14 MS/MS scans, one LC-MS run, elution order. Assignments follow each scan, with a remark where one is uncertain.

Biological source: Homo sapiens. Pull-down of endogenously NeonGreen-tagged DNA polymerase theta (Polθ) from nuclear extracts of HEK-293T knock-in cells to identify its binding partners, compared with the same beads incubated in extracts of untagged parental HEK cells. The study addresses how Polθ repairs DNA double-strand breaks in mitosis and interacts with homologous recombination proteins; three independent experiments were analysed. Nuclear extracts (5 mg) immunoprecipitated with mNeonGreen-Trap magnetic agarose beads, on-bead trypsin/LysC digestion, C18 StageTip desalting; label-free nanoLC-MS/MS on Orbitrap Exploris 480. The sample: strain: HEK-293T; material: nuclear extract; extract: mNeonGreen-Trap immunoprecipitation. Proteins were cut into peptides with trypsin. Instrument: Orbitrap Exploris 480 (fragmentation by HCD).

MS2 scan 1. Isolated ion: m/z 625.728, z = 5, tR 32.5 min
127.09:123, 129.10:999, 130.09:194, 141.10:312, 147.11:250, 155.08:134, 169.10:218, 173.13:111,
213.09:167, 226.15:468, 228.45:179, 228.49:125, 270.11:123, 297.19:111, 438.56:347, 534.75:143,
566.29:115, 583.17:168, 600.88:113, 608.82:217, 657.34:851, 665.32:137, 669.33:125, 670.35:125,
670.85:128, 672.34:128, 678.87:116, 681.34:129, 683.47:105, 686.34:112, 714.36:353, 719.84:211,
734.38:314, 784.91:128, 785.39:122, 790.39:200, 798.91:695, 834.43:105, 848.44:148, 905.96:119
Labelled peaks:
y1 +K 147.11
y12(2+) 608.82
y13(2+) +P 657.34
y13(3+) 438.56
y14(2+) +N 714.36
b2 +KP 226.15
b11(2+) 670.35
b12(2+) +Q 734.38
b13(2+) +E 798.91
b14(2+) +V 848.44
y1-18 129.10
y1-17 130.09
b3-17(2+) 169.10
b13-17(2+) 790.39
int(PG-28) 127.09
int(PG) 155.08
b11(2+) 13C 670.85
ID: KPQLSHYRVETQEVNPGASRDQTSPAVK isolated at M+2, 0.90

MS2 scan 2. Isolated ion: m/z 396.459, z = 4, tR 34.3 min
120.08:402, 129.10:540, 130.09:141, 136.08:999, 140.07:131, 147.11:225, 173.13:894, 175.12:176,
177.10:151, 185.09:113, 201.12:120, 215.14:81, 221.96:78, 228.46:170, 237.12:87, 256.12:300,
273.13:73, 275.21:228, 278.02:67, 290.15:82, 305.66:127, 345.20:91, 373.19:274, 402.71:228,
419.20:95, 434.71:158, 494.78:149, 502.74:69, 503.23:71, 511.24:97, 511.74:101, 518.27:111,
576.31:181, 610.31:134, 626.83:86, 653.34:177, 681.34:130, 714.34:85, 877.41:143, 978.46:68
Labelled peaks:
y1 +K 147.11
y2 +K 275.21
y8(2+) 494.78
y9(2+) +Y 576.31
y10(2+) +T 626.83
b2 +SL 201.12
y1-18 129.10
y1-17 130.09
a2 173.13
Imm-Y 136.08
ID: SLETYERLEADKK isolated at M+1, 0.99

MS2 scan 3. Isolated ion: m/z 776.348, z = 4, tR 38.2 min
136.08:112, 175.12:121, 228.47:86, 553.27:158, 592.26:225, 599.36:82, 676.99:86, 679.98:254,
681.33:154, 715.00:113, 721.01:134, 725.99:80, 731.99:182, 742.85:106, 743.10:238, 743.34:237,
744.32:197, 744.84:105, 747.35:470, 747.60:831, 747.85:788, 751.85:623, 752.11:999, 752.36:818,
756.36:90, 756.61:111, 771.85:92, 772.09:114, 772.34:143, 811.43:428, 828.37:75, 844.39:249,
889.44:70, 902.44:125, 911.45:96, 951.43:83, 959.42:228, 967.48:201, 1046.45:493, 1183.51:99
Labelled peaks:
y1 +R 175.12
y4 +YSQ 553.27
y5 +Q 681.33
y6 +Y 844.39
y7 +D 959.42
y8 +S 1046.45
y9 +H 1183.51
y9(2+) 592.26
y16(3+) 679.98
b7 811.43
b14(2+) 828.37
b9-98 967.48
b16-98(2+) 911.45
b16-18(2+) 951.43
precursor-98(4+) 751.85
precursor-17(4+) 772.09
Imm-Y 136.08
precursor-98(4+) 13C 752.11
precursor-98(4+) 13C2 752.36
precursor-17(4+) 13C 772.34
ID: RLEISPDSS(ph)PERAHYTHSDYQYSQR, 0.65; else RLEISPDS(ph)SPERAHYTHSDYQYSQR, 0.15; else none of these, 0.20

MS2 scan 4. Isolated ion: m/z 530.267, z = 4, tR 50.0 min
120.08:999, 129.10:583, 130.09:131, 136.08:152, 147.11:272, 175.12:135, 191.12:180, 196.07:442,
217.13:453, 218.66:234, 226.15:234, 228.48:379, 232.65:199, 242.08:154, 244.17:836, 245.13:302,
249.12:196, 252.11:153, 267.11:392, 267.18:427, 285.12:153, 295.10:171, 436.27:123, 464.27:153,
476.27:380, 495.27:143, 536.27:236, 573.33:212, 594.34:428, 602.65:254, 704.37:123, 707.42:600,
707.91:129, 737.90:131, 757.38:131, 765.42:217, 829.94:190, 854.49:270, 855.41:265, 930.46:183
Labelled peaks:
y1 +K 147.11
y2 +P 244.17
y3(2+) +H 191.12
y4 +N 495.27
y5 +V 594.34
y6 +I 707.42
y7 +F 854.49
y8(2+) +P 476.27
y12(2+) 707.91
y13(2+) +D 765.42
y14(2+) +E 829.94
y15(3+) +F 602.65
b3 +D(-h2o)GS 242.08
y1-18 129.10
y1-17 130.09
y2-18 226.15
b4-18 295.10
int(PF-28) 217.13
int(PF) 245.13
int(NH) 252.11
int(GLRH) 464.27
Imm-F 120.08
ID: D(-h2o)GSAFEDGLRHPFIVNHPK, 0.45; else DGS(-h2o)AFEDGLRHPFIVNHPK, 0.40; else none of these, 0.15

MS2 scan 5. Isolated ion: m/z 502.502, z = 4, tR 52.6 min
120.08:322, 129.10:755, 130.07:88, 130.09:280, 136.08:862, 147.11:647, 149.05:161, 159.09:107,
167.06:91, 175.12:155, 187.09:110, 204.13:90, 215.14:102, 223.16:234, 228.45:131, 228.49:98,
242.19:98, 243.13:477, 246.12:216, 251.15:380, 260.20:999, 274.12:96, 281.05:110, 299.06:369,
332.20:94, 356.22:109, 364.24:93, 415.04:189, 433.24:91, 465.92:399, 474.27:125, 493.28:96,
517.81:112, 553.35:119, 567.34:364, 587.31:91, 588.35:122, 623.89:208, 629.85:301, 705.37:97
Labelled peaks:
y1 +K 147.11
y2 +G 204.13
y4 +GA 332.20
y5 +T 433.24
y7 +GP 587.31
b2 +HL 251.15
b3 +L 364.24
y1-18 129.10
y1-17 130.09
a2 223.16
Imm-Y 136.08
ID: HLLEGQNASVLAYGPTGAGK with an aluminium ion in place of three protons (+23.958 Da); the site is not settled, 0.40; else none of these, 0.60

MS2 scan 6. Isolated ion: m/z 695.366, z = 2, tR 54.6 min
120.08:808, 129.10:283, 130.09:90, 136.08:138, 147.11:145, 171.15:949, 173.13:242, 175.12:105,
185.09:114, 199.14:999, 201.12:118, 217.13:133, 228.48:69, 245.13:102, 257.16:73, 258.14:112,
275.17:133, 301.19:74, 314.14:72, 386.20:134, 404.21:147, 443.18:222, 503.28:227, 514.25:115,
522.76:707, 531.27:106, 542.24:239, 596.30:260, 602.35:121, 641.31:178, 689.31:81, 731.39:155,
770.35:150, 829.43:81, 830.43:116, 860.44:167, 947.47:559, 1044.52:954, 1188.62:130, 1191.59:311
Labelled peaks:
y1 +R 175.12
b6 731.39
b7 +E 860.44
b8 +S 947.47
b9 +P 1044.52
b9(2+) 522.76
y2-17 257.16
b9-17(2+) 514.25
ID: ETRTRSESPAVR isolated at M+1, 0.35; else none of these, 0.65

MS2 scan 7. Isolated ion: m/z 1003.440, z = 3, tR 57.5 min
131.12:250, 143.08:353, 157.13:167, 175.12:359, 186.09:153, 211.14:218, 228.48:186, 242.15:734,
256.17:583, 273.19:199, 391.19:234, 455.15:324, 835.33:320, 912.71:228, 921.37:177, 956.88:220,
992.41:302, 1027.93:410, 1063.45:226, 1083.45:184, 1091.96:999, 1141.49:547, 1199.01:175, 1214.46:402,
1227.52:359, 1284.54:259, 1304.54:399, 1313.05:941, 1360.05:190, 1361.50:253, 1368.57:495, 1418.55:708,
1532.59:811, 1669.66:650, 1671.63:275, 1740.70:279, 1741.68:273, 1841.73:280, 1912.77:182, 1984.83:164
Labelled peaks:
y1 +R 175.12
y3 +SE 391.19
y11 1214.46
y13 +GF 1418.55
y14 +N 1532.59
y15 +H 1669.66
y15(2+) 835.33
y16 +A 1740.70
y17 +T 1841.73
y17(2+) 921.37
y18 +A 1912.77
y18(2+) 956.88
y19(2+) +A 992.41
y20(2+) +A 1027.93
y21(2+) +A 1063.45
y22(2+) +G 1091.96
y23(2+) +V 1141.49
y24(2+) +D 1199.01
y25(2+) +G 1227.52
y26(2+) +N 1284.54
y27(2+) +G 1313.05
b2 +AA 143.08
b3 +I 256.17
y22-17(2+) 1083.45
y27-17(2+) 1304.54
y28-17(2+) 1368.57
int(QG) 186.09
int(IQ) 242.15
ID: AAIQGNGDVGAAAATAHNGFSCS(-h2o)NCSM(ox)LSER, 0.30; else AAIQGNGDVGAAAATAHNGFS(-h2o)CSNCSM(ox)LSER, 0.30; else AAIQGNGDVGAAAATAHNGFSCSNCS(-h2o)M(ox)LSER, 0.30; else none of these, 0.10

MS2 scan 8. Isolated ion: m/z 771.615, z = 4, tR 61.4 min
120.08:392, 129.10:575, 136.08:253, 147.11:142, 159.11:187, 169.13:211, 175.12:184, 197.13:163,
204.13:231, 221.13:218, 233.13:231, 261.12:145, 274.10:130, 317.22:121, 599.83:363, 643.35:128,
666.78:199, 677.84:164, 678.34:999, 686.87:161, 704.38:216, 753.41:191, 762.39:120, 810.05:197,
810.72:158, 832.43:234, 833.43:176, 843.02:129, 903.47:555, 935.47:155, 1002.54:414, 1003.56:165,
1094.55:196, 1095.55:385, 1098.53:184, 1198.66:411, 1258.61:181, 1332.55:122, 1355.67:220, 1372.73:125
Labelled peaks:
y1 +K 147.11
y2 +G 204.13
y3 +L 317.22
y3(2+) 159.11
y6 +SHY 704.38
y7 +Q 832.43
y8 +A 903.47
y9 +V 1002.54
y11 +PV 1198.66
y11(2+) 599.83
y12(2+) +S 643.35
y13 +S 1372.73
y13(2+) 686.87
b4(2+) 221.13
y1-18 129.10
int(PV-28) 169.13
int(PV) 197.13
Imm-F 120.08
Imm-Y 136.08
ID: SKD(-h2o)KNQCCPICNM(ox)TFSSPVVAQSHYLGK, 0.10; else S(-h2o)KDKNQCCPICNM(ox)TFSSPVVAQSHYLGK, 0.10; else SKDKNQCCPICNM(ox)T(-h2o)FSSPVVAQSHYLGK, 0.10; else none of these, 0.70

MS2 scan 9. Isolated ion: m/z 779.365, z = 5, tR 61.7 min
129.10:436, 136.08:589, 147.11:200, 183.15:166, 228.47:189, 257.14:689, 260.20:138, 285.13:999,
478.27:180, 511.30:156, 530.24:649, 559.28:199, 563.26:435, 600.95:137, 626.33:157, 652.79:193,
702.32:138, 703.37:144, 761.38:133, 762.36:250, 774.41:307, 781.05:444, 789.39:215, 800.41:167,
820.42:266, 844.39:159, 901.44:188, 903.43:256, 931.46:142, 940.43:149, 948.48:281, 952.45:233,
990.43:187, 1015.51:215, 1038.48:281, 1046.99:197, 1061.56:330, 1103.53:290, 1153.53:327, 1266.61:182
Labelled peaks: -
ID: unassigned

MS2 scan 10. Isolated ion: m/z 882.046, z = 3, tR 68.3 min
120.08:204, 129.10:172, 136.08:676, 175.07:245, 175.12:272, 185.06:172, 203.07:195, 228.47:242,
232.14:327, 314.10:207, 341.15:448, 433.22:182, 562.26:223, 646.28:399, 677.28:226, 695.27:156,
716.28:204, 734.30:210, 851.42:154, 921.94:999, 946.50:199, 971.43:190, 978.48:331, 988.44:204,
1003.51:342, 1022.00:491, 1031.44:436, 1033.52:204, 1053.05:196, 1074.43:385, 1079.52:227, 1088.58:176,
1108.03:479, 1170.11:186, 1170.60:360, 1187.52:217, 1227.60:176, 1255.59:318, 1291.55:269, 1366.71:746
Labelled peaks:
y1 +R 175.12
y2 +G 232.14
y5 +SGG 433.22
y6 +E 562.26
y7 +D 677.28
y13(2+) 695.27
b2 +DS 203.07
b10 988.44
b13 +PGL 1255.59
y11-98 1031.44
y13-98 1291.55
y13-98(2+) 646.28
y19-98(2+) 921.94
y20-98(2+) 978.48
y21-98(2+) 1022.00
y22-98(2+) 1079.52
y23-98(2+) 1108.03
b2-18 185.06
b3-18 314.10
a2 175.07
a13 1227.60
Imm-Y 136.08
ID: DSEGDSLGARPGLPYGLS(ph)DDESGGGR, 0.95

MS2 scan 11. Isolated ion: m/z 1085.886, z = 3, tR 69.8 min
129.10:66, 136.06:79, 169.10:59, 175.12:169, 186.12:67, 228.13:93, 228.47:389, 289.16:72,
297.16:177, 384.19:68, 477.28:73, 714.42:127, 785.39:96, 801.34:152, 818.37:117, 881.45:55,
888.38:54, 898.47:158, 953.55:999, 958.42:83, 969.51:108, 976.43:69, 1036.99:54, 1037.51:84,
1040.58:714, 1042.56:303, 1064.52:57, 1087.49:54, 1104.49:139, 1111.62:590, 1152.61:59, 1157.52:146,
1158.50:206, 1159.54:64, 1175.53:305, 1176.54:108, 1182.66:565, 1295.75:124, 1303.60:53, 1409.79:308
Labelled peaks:
y1 +R 175.12
y2 +N 289.16
y6 714.42
y9 +PAA 953.55
y9(2+) 477.28
y10 +S 1040.58
y11 +A 1111.62
y12 +A 1182.66
y13 +L 1295.75
y14 +N 1409.79
b9 818.37
b11 +SA 976.43
b12 +Q 1104.49
b13 +A 1175.53
b9-17 801.34
b10-17 888.38
b11-18 958.42
b13-18 1157.52
b13-17 1158.50
int(AP) 169.10
int(IN) 228.13
int(QAP) 297.16
int(PAQS) 384.19
ID: QGSTSGSNVSAQAPAQSSSINLAASPAAAQLLNR isolated at M+1, 0.90

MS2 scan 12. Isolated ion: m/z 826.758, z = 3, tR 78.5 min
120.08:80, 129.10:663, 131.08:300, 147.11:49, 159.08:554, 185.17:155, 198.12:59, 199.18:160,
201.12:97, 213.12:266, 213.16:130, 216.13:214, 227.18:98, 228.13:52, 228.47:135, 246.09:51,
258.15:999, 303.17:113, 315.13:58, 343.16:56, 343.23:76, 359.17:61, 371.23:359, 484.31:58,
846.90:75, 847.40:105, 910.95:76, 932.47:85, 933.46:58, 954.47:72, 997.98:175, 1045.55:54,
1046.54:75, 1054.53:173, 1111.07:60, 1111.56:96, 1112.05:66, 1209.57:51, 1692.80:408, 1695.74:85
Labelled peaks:
y1 +K 147.11
y17 1692.80
y17(2+) 846.90
y18(2+) +K 910.95
y19(2+) +S 954.47
y20(2+) +S 997.98
y21(2+) +I 1054.53
y22(2+) +L 1111.07
b2 +SA 159.08
b3 +V 258.15
b4 +L 371.23
b5 +I 484.31
y1-18 129.10
y12-64 1111.56
a2 131.08
a4 343.23
int(VL-28) 185.17
int(SK-18) 198.12
int(LI-28) 199.18
int(IS) 201.12
int(VL) 213.16
int(SK) 216.13
int(LI) 227.18
int(IN) 228.13
int(AAC) 246.09
int(SSK) 303.17
int(LAAC) 359.17
Imm-F 120.08
y17(2+) 13C 847.40
ID: SAVLISSKPGCFIAGAD(-h2o)INM(ox)LAACK, 0.30; else none of these, 0.70

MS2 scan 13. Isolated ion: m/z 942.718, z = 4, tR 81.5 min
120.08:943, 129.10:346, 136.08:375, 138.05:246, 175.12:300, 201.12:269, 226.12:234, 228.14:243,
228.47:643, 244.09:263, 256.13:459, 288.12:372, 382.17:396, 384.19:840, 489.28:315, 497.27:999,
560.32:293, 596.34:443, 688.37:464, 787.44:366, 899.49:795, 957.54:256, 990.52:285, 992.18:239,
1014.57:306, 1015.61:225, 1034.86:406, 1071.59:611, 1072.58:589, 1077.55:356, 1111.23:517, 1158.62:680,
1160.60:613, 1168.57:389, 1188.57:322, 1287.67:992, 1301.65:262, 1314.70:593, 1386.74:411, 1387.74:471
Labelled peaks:
y25(3+) 992.18
y26(3+) +Q 1034.86
y27(3+) +Q 1077.55
y28(3+) +T 1111.23
b3 +ADT 288.12
y1-18 129.10
Imm-F 120.08
Imm-Y 136.08
ID: ADTFTQQQLEALDRVFERPSYPDVFQASEHIK isolated at M+2, 0.55; else none of these, 0.45

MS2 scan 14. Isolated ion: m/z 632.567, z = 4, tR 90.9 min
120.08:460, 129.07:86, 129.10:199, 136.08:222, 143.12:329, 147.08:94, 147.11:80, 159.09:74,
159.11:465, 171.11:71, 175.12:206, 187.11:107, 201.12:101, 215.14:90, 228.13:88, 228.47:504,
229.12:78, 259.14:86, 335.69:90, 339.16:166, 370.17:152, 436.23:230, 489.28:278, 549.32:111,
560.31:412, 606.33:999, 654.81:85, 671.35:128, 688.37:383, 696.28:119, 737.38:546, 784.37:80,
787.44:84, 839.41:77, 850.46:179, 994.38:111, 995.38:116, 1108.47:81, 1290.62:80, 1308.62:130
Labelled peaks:
y1 +R 175.12
y3 +FN 436.23
y4 +L 549.32
y5 +G 606.33
y6 +M 737.38
y7 +L 850.46
b2 +SV 187.11
b6 696.28
b11 1308.62
b11(2+) 654.81
b15(2+) 839.41
b11-18 1290.62
a2 159.11
int(GL-28) 143.12
int(GL) 171.11
int(PSGQ) 370.17
Imm-F 120.08
ID: SVDQLEKEIELPSGQLMGLFNR and an aluminium ion in place of three protons (+23.958 Da), position not fixed by the fragments, 0.40; else none of these, 0.60